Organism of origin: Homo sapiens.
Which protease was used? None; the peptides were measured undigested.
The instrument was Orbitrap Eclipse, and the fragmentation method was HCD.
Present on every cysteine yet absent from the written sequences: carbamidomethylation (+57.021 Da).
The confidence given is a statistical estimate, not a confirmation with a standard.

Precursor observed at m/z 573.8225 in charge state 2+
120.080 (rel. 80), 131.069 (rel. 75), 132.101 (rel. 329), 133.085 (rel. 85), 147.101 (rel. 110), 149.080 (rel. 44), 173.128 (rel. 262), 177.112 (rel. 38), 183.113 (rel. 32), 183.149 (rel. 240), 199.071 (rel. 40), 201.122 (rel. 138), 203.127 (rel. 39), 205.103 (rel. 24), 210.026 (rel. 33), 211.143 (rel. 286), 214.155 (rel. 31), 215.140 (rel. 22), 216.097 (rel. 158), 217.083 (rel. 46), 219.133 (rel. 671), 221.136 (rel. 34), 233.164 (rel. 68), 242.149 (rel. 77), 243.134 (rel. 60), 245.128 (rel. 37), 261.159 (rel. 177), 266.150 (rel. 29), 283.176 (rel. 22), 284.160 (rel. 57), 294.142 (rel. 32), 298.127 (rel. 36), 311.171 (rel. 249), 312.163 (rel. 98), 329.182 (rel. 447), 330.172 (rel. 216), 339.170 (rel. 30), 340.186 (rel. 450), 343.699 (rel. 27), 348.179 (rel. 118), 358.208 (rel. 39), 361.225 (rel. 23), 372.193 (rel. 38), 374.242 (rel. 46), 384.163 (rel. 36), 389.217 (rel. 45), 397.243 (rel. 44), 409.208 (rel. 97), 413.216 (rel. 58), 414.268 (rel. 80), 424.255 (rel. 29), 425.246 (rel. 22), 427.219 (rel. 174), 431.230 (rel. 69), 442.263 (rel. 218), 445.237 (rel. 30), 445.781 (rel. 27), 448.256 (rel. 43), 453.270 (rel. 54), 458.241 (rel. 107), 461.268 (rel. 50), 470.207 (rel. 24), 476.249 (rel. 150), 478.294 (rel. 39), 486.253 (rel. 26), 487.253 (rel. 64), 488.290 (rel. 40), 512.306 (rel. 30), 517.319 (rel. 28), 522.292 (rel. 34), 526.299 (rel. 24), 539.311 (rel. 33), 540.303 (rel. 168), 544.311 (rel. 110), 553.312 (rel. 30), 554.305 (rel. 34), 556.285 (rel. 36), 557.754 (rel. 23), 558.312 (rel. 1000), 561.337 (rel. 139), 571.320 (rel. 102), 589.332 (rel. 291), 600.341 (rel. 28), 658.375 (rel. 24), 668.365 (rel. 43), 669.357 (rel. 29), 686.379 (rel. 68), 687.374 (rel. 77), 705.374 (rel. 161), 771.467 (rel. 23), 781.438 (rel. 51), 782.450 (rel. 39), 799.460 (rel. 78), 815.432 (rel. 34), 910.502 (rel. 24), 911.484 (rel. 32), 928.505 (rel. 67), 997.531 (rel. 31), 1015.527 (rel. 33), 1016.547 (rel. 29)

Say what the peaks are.
120.080 → immonium F
132.101 → y1
173.128 → a2
183.113 → b2-H2O
183.149 → int PL-CO
201.122 → b2
211.143 → int PL
214.155 → int QL-CO
216.097 → int SQ
219.133 → y2
233.164 → int LF-CO
242.149 → int QL
243.134 → int LE
245.128 → int FP
261.159 → int LF
311.171 → b3-H2O
329.182 → b3
330.172 → y3-H2O
340.186 → int PLE
348.179 → y3
358.208 → int LFP
389.217 → int QLF
414.268 → a4
424.255 → b4-H2O
425.246 → b4-NH3
427.219 → int PLES
442.263 → b4
461.268 → y4
476.249 → int SQLF
487.253 → int FPLE
540.303 → y5-H2O
558.312 → y5
561.337 → a5
571.320 → b5-H2O
589.332 → b5
668.365 → b6-H2O
669.357 → b6-NH3
686.379 → b6
687.374 → y6-H2O
705.374 → y6
771.467 → a7
782.450 → b7-NH3
799.460 → b7
910.502 → b8-H2O
911.484 → b8-NH3
928.505 → b8
997.531 → b9-H2O
1015.527 → b9
1016.547 → y9-NH3

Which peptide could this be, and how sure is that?
LSQLFPLESI, 99%

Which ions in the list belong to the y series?
y1, y2, y3, y4, y5 and y6.

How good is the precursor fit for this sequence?
Error in ppm: -2.4 (calculated m/z 573.8239).

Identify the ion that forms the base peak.
m/z 558.312 represents y5, namely the last 5 residues (PLESI), charge 1+.

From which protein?
Opiorphin prepropeptide (OPRPN, Q99935), residues 84 to 93.